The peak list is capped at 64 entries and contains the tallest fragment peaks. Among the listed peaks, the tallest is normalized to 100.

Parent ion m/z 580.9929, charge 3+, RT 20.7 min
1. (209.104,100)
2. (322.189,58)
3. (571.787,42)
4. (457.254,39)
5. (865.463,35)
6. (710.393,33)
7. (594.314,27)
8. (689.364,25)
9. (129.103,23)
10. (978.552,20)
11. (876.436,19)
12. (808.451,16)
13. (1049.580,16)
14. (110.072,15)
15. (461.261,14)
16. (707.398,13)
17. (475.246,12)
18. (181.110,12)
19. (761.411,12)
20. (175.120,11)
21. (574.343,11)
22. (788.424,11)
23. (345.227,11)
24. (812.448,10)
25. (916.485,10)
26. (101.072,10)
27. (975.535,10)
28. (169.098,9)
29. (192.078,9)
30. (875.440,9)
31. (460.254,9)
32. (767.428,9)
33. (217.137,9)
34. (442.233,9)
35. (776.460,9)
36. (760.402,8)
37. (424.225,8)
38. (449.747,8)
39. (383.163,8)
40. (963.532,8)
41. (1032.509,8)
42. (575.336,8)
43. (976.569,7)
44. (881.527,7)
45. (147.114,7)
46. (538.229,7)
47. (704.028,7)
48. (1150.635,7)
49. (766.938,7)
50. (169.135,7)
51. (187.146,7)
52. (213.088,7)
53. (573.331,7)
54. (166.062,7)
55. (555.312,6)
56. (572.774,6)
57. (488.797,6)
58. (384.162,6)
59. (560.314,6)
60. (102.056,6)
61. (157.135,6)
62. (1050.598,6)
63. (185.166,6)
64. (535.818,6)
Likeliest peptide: AHLPATTALGTIHPQGR
Est. probability: 99%
Not ruled out: none in contention
Elemental formula: C76H125N25O22 | Calculated mass: 1739.9431 Da | Matched intensity: 50% | Bonds covered: 11 of 16 | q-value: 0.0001 | Protein match: Iron-only hydrogenase maturation protein HydE (SAMN02745219_01260, A0A1M6ENJ0) | Position in protein: 267-283 | Residues the ladder does not order: A1-H2, P4-T6, P14-G16
Matched peaks: 101.072 imm. Q; 110.072 imm. H; 169.098 PA internal; 175.120 y1; 181.110 a2; 209.104 b2; 322.189 b3; 442.233 PATTA internal; 457.254 y4; 555.312 PATTAL internal; 594.314 y5; 707.398 y6; 710.393 y14²⁺; 766.938 y15²⁺; 808.451 y7; 865.463 y8; 978.552 y9; 1049.580 y10; 1150.635 y11

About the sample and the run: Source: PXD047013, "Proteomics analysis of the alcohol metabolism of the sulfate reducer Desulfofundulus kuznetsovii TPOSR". Sample origin: Desulfofundulus sp. TPOSR. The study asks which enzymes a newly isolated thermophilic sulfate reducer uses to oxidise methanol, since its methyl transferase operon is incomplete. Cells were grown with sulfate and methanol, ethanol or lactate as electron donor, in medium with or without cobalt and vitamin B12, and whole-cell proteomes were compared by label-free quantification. Sample conditions: strain: TPOSR (DSM 110707); genome: GCF_011393055.1; material: cells; treatment: lactate (20 mM) as electron donor; time: mid-exponential phase. Proteins were proteolysed with trypsin. Tandem mass spectra were obtained on Orbitrap Exploris 480 by means of HCD fragmentation.